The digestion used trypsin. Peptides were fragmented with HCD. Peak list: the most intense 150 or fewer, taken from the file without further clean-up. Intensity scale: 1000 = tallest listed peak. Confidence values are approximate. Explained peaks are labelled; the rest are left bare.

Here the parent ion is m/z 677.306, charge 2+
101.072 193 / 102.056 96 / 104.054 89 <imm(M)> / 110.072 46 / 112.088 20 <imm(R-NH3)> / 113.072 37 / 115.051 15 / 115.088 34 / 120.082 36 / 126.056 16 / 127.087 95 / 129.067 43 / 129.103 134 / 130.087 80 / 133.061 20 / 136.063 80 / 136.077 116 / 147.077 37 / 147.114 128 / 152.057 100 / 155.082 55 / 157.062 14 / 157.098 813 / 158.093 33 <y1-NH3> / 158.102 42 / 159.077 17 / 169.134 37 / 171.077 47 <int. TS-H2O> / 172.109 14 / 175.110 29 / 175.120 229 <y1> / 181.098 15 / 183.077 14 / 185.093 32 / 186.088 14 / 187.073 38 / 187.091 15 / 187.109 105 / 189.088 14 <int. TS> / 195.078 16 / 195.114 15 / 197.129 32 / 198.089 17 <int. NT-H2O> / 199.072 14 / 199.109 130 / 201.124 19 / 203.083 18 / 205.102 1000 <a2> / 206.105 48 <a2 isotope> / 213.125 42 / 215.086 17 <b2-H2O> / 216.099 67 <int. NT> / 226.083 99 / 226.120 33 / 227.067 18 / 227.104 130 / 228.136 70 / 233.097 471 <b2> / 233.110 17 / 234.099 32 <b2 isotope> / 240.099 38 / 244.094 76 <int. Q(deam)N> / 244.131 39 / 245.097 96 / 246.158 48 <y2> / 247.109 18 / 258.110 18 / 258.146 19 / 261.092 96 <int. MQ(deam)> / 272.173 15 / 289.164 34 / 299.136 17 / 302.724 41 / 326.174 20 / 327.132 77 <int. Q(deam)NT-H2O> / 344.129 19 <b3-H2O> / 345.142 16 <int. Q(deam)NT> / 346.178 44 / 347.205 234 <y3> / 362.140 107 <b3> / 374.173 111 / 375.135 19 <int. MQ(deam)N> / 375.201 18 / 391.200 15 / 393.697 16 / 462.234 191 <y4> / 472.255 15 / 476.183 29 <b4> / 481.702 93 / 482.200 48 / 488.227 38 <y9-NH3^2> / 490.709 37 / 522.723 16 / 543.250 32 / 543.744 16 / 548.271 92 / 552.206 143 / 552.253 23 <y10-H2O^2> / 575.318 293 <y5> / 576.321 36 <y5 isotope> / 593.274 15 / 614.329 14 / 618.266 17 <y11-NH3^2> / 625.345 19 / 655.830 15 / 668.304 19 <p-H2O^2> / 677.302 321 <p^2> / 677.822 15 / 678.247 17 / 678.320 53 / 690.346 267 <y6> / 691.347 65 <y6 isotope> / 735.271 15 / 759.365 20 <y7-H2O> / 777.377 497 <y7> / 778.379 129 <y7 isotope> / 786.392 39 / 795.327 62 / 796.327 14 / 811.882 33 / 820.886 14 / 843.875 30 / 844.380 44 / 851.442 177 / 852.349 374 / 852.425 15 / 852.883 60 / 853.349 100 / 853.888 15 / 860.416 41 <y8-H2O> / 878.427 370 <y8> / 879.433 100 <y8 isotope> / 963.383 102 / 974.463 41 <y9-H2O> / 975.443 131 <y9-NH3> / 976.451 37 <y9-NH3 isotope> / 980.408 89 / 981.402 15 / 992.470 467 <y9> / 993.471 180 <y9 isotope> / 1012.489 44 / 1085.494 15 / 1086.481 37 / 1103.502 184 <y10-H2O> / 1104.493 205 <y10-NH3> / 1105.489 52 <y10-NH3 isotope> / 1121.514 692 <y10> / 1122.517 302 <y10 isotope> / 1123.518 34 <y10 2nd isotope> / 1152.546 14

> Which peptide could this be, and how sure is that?
1. TMQ(deam)NTSDLDTAR, 99%

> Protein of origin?
Junction plakoglobin (JUP, P14923), residues 192 to 203.

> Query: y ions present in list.
y1, y2, y3, y4, y5, y6, y7, y8, y9 and y10.

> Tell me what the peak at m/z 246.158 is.
The peak at m/z 246.158 belongs to y2, i.e. the last 2 residues (AR), charge 1+.

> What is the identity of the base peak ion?
m/z 205.102, ion a2, the first 2 residues (TM), charge 1+, minus CO.